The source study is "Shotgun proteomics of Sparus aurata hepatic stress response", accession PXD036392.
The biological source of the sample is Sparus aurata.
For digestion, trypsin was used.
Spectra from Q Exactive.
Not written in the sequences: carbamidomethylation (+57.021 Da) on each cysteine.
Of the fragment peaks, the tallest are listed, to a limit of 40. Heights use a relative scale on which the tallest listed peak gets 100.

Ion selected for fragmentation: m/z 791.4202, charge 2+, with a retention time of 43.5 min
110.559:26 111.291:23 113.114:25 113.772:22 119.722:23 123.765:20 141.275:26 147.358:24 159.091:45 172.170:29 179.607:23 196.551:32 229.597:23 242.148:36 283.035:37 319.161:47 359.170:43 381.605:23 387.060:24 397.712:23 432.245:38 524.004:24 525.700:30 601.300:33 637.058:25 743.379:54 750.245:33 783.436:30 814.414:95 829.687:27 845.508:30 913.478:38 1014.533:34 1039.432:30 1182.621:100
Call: LAGASPATVAAAGGGASPR 90%
Molecular formula: C66H112N22O23
Theoretical neutral mass: 1580.8271 Da
Precursor mass error: -0.8 ppm
Matched intensity: 33%
Backbone bonds with an ion: 7 of 18
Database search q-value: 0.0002
Order not shown by the fragments: L1-G3, A4-S5, P6-A7, G13-R19
Fragment matches: 242.148: b(3) | 601.300: y(7) | 743.379: y(9) | 814.414: y(10) | 913.478: y(11) | 1014.533: y(12) | 1182.621: y(14)